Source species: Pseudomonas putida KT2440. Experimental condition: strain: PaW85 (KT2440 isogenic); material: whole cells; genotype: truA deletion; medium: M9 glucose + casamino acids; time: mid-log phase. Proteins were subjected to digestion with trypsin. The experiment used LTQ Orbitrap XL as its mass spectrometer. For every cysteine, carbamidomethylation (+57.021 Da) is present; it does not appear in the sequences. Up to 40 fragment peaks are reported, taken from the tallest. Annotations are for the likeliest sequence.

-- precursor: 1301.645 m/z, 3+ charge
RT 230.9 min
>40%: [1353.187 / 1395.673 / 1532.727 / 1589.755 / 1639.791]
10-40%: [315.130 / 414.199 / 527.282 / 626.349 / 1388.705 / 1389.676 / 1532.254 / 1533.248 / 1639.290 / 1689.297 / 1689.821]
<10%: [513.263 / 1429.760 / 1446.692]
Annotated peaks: 315.130 -> int(GEQ), 414.199 -> int(VGEQ), 527.282 -> b5, 626.349 -> b6, 1353.187 -> y26^2+, 1388.705 -> y27^2+, 1395.673 -> y13, 1532.254 -> y30^2+, 1532.727 -> y14, 1589.755 -> y31^2+, 1639.290 -> y32^2+, 1639.791 -> y32^2+ M+1
Best candidate: LVGEQVVDGDDAPGTLTFSGISVLHPALFEGCQAGAFK, 0.60; alternatively something else, 0.40
Neutral mass: 3901.913 Da